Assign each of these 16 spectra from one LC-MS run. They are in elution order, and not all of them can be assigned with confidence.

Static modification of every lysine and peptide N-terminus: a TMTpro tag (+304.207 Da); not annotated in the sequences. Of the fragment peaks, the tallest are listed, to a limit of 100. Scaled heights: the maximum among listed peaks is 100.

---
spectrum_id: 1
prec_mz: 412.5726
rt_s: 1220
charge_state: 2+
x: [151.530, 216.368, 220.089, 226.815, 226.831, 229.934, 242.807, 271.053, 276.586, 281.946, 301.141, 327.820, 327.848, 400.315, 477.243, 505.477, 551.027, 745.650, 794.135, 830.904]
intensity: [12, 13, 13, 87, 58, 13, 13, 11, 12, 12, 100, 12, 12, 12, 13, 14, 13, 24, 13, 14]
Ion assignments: no ion series assigned
Interpretation: no confident match

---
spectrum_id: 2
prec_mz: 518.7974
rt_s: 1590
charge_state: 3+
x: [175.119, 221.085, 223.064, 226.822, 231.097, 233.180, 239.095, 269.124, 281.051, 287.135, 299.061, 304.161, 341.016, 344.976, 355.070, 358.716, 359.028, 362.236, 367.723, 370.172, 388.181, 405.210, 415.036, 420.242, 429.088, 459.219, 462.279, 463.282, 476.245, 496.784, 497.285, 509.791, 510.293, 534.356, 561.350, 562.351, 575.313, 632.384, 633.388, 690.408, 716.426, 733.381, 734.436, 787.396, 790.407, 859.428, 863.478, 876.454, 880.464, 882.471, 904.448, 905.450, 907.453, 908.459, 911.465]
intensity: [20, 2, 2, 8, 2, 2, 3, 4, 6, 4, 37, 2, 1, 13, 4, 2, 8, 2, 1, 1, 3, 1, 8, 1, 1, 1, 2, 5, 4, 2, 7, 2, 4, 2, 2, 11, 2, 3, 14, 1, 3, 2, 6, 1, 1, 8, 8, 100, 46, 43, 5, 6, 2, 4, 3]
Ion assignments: no ion series assigned
Interpretation: unidentified
Several fragments fit a peptide of similar m/z: GTVATER, 2+, precursor 519.30. Ions: y1 175.12, y2 304.16, y3 405.21, b2 463.28, y4 476.25, b3 562.35, y5 575.31, b4 633.39, b5 734.44, b6 863.48

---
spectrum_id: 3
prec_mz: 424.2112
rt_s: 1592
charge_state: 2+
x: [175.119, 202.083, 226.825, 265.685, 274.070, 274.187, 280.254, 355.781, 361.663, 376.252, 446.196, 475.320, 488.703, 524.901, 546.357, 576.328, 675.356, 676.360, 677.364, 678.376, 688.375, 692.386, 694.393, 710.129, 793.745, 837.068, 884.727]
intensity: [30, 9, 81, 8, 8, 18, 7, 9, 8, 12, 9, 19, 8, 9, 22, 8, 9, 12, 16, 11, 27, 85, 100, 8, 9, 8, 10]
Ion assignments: no ion series assigned
Interpretation: unidentified

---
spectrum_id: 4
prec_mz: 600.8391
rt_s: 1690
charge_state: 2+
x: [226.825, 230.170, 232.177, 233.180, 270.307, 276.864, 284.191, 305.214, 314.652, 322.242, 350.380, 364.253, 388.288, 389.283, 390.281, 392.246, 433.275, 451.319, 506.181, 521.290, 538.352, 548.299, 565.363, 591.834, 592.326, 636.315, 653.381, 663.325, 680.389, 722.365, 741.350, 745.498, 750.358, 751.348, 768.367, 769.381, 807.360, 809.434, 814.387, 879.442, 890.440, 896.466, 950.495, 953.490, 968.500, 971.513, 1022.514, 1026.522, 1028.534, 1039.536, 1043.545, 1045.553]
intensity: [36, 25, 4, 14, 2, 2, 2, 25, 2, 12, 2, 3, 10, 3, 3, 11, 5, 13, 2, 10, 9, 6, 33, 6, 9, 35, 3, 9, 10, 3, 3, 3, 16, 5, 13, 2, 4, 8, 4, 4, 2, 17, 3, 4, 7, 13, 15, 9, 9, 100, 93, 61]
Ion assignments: no ion series assigned
Interpretation: none found

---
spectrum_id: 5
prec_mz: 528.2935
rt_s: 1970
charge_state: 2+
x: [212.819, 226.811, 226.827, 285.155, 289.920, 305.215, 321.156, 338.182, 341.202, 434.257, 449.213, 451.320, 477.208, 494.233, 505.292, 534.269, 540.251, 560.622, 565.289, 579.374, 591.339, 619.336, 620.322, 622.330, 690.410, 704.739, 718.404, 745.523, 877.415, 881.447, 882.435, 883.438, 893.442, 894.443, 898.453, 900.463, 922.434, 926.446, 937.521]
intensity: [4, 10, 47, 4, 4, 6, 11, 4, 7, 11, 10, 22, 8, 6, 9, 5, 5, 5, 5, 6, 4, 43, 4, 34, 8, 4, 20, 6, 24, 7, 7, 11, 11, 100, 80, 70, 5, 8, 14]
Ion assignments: no ion series assigned
Interpretation: no reliable match

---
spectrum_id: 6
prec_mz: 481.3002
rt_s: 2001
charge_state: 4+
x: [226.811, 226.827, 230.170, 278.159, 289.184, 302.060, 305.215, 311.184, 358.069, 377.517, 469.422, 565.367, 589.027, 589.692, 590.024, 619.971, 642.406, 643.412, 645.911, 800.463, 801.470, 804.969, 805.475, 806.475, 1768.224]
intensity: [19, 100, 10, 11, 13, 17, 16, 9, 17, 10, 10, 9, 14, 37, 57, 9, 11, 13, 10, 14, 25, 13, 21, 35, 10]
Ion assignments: no ion series assigned
Interpretation: unassigned

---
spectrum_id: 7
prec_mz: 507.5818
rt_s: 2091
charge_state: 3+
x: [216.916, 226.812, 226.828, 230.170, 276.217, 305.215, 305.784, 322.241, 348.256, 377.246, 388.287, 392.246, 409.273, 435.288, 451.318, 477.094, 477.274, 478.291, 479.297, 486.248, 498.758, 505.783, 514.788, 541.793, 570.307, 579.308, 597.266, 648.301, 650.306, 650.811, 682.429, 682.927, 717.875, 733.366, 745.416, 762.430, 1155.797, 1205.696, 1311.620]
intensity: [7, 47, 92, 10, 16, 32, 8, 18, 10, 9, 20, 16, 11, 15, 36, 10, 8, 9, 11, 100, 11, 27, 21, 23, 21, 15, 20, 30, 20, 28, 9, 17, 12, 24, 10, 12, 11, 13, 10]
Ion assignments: no ion series assigned
Interpretation: unidentified

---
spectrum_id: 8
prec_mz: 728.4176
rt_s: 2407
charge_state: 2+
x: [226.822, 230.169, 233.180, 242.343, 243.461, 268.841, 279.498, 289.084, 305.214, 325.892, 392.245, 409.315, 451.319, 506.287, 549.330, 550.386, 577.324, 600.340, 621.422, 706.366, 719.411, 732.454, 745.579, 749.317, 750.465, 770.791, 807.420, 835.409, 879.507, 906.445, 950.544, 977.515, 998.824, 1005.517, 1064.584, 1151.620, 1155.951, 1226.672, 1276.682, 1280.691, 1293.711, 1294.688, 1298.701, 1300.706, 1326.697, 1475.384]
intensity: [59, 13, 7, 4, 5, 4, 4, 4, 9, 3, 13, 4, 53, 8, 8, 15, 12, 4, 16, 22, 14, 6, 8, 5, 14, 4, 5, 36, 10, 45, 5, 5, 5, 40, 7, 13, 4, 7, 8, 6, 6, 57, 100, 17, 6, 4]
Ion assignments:
305.21  intact tag
392.25  b1
451.32  y1
621.42  y3
706.37  b4
719.41  p-H2O^2
732.45  y4-H2O
750.47  y4
835.41  b5
977.52  a7
1005.52  b7
1064.58  y7
Interpretation: SAQDELGK (confidence 40%)

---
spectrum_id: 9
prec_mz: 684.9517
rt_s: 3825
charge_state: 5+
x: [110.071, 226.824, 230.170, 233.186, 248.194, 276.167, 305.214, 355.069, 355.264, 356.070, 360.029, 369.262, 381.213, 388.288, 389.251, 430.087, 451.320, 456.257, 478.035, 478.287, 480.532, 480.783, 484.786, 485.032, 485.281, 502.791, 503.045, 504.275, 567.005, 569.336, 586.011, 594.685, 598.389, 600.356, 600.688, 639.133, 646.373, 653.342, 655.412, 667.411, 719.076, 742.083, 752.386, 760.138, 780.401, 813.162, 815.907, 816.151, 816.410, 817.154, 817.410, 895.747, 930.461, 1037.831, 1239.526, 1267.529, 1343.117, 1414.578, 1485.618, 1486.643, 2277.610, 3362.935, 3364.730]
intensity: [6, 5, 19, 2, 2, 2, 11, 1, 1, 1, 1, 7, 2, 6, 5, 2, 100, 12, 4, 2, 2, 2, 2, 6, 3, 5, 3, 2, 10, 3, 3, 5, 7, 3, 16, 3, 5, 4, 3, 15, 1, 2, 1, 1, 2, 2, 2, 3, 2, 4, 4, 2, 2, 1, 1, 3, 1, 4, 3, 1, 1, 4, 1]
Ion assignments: no ion series assigned
Interpretation: not identified

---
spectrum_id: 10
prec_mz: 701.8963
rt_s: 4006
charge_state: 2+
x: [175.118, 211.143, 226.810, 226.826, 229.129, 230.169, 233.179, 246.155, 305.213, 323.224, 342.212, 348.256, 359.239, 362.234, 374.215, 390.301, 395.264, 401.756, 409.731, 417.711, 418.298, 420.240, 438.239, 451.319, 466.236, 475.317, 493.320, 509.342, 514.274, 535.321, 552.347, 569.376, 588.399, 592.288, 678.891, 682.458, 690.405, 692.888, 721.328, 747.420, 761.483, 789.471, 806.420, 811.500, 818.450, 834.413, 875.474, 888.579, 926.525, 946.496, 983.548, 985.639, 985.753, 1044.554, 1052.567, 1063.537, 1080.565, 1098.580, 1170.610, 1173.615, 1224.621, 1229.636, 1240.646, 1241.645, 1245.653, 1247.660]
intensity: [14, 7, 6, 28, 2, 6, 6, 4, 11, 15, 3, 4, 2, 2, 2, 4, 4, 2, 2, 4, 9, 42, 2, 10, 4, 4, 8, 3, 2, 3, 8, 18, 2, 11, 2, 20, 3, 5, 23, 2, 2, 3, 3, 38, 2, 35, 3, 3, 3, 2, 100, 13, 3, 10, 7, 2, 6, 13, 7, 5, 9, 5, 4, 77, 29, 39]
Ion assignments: no ion series assigned
Interpretation: not identified

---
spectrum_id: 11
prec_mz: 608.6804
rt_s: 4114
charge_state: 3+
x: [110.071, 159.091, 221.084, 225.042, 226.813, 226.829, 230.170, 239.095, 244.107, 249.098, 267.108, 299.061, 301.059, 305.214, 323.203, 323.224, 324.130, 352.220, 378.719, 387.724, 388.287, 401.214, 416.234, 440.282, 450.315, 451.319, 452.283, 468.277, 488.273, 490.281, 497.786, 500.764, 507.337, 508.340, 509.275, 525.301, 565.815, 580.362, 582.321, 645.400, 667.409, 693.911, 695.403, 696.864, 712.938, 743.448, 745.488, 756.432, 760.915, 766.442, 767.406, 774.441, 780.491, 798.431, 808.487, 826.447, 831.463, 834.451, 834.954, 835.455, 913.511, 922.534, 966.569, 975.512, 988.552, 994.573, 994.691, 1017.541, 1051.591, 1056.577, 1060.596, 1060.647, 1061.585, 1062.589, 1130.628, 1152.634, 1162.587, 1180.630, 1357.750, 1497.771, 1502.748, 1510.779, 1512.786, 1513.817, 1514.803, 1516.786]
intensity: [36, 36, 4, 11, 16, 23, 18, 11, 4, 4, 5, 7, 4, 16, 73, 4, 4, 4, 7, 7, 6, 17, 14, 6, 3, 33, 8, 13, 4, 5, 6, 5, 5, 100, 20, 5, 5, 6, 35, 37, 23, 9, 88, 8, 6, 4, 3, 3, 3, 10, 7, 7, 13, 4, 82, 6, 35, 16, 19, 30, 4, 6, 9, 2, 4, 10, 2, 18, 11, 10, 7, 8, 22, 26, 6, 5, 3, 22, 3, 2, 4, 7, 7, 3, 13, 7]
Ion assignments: no ion series assigned
Interpretation: none found

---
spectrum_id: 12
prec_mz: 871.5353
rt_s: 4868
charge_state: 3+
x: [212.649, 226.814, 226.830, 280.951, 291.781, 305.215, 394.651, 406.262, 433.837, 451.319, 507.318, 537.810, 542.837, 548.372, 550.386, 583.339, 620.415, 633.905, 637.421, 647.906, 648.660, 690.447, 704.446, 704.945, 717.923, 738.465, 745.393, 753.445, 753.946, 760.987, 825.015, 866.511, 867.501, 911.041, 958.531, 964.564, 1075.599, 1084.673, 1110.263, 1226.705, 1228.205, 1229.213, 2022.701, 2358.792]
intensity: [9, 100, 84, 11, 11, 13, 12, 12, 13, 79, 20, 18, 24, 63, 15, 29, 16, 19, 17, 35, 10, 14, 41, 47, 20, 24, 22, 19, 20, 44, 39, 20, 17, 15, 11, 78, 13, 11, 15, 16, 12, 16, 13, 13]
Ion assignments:
305.22  intact tag
406.26  a1
451.32  y1
507.32  b3^2
537.81  y7-H2O^2
542.84  b4^2
550.39  y2
637.42  y3
647.91  b6^2
704.45  b7^2
704.95  b7^2+i
738.47  y4
760.99  b8^2
825.02  b9^2
867.50  y5
964.56  y6
1075.60  y7-NH3
1084.67  b4
Interpretation: EFKAPLLLQPETSVK (confidence 99%)

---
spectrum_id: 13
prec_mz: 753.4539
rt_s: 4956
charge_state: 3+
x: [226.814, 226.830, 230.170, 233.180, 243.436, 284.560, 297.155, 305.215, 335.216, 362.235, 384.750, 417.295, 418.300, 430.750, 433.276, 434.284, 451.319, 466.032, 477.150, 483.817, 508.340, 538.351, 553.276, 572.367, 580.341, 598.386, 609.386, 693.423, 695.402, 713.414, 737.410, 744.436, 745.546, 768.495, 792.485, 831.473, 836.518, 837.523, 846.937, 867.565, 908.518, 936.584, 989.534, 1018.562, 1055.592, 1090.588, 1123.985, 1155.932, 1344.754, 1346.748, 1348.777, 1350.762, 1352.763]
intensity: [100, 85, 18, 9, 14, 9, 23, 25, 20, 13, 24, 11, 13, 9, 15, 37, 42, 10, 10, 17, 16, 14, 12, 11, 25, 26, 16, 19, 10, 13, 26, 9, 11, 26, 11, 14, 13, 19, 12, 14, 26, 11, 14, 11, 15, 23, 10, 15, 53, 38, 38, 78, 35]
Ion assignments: no ion series assigned
Interpretation: unknown

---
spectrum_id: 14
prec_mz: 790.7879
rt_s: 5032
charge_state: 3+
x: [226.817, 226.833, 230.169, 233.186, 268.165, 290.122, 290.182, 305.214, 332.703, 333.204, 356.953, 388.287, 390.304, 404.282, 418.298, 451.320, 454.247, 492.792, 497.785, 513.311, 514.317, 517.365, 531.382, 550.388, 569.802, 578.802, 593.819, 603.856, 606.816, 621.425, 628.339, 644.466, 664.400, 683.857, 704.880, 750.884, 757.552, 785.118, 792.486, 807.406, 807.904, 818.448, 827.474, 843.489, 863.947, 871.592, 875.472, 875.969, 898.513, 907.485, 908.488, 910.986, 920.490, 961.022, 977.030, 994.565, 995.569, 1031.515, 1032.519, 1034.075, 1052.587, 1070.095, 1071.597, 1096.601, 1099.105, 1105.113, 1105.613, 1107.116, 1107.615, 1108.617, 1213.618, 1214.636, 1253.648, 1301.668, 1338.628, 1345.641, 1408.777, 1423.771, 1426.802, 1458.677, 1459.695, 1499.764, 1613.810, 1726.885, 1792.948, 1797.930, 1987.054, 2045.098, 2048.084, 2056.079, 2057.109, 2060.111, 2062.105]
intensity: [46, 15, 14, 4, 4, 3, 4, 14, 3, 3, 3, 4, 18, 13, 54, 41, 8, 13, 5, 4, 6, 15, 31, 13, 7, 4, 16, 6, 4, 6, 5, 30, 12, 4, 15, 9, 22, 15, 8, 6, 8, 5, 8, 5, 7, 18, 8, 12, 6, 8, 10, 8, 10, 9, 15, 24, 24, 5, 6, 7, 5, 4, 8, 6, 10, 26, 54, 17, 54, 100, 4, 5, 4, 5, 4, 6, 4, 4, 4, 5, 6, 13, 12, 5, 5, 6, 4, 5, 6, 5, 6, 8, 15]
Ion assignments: no ion series assigned
Interpretation: no reliable match

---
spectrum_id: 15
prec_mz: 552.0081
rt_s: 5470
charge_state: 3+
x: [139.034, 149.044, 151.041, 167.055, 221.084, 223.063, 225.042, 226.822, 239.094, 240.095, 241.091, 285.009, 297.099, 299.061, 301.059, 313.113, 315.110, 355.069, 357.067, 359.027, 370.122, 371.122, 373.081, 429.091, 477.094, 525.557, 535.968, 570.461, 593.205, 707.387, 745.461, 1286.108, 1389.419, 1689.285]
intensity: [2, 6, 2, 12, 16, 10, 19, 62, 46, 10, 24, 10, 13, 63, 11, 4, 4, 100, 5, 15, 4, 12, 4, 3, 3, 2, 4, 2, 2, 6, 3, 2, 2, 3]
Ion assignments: no ion series assigned
Interpretation: unknown

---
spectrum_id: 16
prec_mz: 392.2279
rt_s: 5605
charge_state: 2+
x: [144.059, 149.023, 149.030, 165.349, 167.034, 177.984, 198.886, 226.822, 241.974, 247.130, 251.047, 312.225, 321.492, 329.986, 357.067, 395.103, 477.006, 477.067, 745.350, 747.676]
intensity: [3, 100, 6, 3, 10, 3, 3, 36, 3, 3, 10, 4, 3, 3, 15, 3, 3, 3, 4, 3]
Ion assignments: no ion series assigned
Interpretation: no peptide assigned

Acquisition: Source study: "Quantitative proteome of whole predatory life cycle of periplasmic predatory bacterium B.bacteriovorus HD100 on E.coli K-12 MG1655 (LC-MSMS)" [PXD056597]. Sample from Bdellovibrio bacteriovorus HD100. Sample details: strain: HD100 and K-12 MG1655; material: cell pellet; genotype: wild type; medium: Ca/HEPES buffer. Cleaved with trypsin. The instrument was Orbitrap Fusion Lumos.